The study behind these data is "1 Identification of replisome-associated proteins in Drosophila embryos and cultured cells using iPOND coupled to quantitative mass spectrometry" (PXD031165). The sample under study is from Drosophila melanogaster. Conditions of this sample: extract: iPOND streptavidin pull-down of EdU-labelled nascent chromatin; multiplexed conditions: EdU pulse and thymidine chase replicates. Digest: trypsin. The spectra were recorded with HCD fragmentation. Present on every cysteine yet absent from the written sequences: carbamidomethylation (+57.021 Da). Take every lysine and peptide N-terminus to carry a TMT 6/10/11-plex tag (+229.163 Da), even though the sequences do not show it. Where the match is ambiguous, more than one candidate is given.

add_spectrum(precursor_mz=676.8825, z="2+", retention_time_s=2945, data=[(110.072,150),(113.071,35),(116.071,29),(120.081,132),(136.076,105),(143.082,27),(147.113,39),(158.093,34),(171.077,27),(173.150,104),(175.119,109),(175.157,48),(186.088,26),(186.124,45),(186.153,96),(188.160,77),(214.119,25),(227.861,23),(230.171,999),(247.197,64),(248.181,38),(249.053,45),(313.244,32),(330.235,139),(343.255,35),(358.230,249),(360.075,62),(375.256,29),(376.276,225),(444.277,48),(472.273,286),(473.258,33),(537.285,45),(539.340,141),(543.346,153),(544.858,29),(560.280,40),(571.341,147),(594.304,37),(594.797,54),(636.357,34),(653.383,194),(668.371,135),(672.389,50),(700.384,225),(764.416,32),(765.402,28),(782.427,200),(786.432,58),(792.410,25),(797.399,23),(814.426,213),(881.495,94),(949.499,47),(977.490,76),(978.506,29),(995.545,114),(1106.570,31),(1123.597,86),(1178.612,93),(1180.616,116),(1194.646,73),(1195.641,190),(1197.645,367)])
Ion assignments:
mz,ion
136.08,Imm-Y
186.12,internal-NV-CO
214.12,internal-NV
230.17,intact tag
330.24,a1
358.23,b1
376.28,y1
444.28,a2
472.27,b2
539.34,y2
543.35,a3
571.34,b3
636.36,y3-NH3
653.38,y3
668.37,precursor-NH3^2+
672.39,a4
700.38,b4
764.42,y4-H2O
765.40,y4-NH3
782.43,y4
786.43,a5
797.40,b5-NH3
814.43,b5
881.50,y5
949.50,a6
977.49,b6
978.51,y6-NH3
995.55,y6
Proposed sequence: QNVENYK (near certain, 99%)
Formula: C54[13C]8H99N13[15N]2O18
Calculated mass: 1351.7502 Da
Error: +0.2 ppm
Cleavages seen: 6 of 6
Taxon: Drosophila melanogaster
Measured neutral mass: 1351.750 Da
Specificity: one end was not made by the enzyme